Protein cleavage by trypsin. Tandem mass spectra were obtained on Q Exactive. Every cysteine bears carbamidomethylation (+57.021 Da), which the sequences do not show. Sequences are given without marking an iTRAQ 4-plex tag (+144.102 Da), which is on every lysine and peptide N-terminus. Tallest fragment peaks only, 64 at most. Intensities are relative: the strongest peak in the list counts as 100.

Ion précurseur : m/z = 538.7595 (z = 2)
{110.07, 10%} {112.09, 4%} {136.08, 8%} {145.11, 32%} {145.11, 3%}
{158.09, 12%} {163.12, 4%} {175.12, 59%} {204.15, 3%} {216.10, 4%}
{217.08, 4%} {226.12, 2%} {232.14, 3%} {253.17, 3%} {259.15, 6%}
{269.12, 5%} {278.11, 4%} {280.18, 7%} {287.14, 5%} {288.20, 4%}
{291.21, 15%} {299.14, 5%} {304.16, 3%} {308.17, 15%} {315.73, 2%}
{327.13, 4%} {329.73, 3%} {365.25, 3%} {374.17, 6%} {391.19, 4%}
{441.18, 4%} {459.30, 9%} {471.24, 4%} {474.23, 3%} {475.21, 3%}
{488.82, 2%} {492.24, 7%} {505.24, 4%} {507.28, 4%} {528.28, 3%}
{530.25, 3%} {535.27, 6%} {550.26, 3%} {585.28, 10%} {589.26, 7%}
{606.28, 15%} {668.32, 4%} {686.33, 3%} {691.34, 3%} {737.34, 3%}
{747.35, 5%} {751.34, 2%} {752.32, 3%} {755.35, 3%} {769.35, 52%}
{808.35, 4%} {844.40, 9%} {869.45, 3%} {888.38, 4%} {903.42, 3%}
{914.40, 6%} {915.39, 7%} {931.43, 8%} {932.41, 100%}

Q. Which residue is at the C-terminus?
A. Arginine [R].

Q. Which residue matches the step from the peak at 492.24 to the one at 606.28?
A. The interval measures 114.04 and matches asparagine (N), residue mass 114.04.

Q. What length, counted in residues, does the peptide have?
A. Length: 7 residues.

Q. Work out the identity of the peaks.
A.
175.12  y1
304.16  y2
391.19  y3
492.24  y4
606.28  y5
769.35  y6
308.17  b1
471.24  b2
585.28  b3
686.33  b4
158.09  y1-NH3
287.14  y2-NH3
374.17  y3-NH3
474.23  y4-H2O
475.21  y4-NH3
589.26  y5-NH3
751.34  y6-H2O
752.32  y6-NH3
668.32  b4-H2O
755.35  b5-H2O
280.18  a1
530.25  p-NH3++
216.10  int(NT)
217.08  int(SE)
278.11  int(YN)
112.09  imm(R-NH3)
136.08  imm(Y)
145.11  whole tag

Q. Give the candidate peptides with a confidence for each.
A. YYNTSER [0.99]

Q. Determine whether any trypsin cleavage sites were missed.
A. None.

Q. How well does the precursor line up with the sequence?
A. The theoretical m/z is 538.7601, which gives an error of -1.1 ppm.

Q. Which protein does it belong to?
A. Dynein axonemal heavy chain 8 (Dnah8, Q91XQ0), residues 518 to 524.

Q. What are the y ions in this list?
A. y1, y2, y3, y4, y5 and y6.